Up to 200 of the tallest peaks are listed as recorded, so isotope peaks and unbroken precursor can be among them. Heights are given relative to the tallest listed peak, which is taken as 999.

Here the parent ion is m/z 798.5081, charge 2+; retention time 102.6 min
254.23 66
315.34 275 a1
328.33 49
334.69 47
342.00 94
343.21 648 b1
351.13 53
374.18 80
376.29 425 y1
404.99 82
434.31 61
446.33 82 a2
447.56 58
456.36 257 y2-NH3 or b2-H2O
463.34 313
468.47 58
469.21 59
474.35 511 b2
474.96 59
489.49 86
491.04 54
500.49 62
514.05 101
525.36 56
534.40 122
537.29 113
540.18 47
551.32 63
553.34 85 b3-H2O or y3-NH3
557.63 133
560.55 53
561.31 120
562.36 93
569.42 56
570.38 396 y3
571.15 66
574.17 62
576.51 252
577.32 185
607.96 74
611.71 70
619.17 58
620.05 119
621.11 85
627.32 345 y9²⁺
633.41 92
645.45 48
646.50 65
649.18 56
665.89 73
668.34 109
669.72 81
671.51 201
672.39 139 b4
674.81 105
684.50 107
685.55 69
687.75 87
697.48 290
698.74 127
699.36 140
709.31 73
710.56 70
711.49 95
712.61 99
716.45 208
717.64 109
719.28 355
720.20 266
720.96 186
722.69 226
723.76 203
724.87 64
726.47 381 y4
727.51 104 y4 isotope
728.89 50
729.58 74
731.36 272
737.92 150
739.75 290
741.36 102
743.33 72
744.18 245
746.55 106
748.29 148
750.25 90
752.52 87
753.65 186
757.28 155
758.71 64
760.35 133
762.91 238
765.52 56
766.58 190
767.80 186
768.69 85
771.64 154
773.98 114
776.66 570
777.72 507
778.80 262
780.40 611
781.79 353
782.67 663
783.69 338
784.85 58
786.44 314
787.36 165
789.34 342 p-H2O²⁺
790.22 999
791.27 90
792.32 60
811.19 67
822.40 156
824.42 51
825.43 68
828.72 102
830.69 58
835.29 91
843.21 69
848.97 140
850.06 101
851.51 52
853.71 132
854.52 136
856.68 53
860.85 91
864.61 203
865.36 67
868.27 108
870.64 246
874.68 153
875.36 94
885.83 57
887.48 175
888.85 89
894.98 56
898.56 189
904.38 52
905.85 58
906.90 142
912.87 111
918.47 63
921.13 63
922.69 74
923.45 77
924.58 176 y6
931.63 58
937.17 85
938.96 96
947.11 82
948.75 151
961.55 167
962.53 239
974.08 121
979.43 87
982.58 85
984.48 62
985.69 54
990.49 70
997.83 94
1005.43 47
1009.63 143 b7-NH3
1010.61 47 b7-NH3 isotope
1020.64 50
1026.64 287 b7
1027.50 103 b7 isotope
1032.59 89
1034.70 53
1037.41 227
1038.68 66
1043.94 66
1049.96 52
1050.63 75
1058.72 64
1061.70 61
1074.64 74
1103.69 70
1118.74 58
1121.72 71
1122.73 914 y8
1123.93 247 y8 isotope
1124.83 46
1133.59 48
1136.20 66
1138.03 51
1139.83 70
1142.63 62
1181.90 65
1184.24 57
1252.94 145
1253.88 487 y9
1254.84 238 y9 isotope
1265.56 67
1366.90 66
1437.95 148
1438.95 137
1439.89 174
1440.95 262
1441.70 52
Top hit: [TMT6plex]-IMPTVVRPPK[TMT6plex]
Certainty: 99%
Formula: C68[13C]8H132N16[15N]2O16S | Theoretical neutral mass: 1594.9998 Da | Mass error: +1.1 ppm | Share of listed intensity explained: 23% | Cleavages seen: 6 of 9 | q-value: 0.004 | Source protein: Polyamine-transporting ATPase 13A3 (ATP13A3, Q9H7F0) | Precursor neutral mass: 1595.002 Da

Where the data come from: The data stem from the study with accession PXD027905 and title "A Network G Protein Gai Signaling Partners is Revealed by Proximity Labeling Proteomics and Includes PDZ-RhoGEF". The sample derives from Homo sapiens. The protease used was trypsin. For these measurements the instrument was Orbitrap Fusion and fragmentation was done by CID. Low-resolution MS/MS; allow 0.5 m/z on fragment masses.